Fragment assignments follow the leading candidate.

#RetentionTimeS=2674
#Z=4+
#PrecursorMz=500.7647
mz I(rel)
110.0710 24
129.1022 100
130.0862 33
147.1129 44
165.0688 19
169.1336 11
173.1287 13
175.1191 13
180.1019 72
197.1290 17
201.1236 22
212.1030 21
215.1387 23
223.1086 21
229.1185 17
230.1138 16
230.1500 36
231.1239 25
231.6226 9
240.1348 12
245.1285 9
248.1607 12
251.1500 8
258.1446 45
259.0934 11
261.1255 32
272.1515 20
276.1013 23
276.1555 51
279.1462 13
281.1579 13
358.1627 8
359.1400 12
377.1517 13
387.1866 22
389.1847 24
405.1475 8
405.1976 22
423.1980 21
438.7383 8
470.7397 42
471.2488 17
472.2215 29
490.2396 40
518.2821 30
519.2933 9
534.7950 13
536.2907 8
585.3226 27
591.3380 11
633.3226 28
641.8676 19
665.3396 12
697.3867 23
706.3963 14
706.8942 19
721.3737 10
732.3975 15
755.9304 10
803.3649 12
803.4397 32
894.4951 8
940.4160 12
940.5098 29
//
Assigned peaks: {"H immonium": 110.0710, "y1-18": 129.1022, "y1-17": 130.0862, "y1": 147.1129, "b2-64": 197.1290, "y2-18": 258.1446, "b2": 261.1255, "y2": 276.1555, "int DIE": 358.1627, "int M[+15.9949]QT-18": 359.1400, "int M[+15.9949]QT": 377.1517, "y3-18": 387.1866, "b3": 389.1847, "y3": 405.1976, "int HAVD": 423.1980, "y8^2+": 470.7397, "y12^3+": 471.2488, "b4-18": 472.2215, "y4": 518.2821}
Putative peptide: IM[+15.9949]QTVEITKHAVDIEEK
Confidence in the match: near certain
Chemical formula: C86H146N22O30S
Explained intensity: 42%
Bonds covered: 8 of 16
Protein match: Septin-4 (SEPTIN4, O43236)
Organism: Homo sapiens
Order not shown by the fragments: I1-M2, T4-V5, E6-K9, H10-D13

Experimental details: This one is from Homo sapiens. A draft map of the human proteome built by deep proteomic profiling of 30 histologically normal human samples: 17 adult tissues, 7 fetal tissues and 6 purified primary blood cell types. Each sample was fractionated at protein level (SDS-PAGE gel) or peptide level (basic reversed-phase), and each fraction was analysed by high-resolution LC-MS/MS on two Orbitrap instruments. Sample details: clinical group: histologically normal; time: adult; material: frontal cortex; extract: basic reversed-phase peptide fractionation; method: basic reversed-phase fractionation, LTQ Orbitrap Elite; fraction: 16. The digestion used trypsin. Precursors were fragmented using HCD.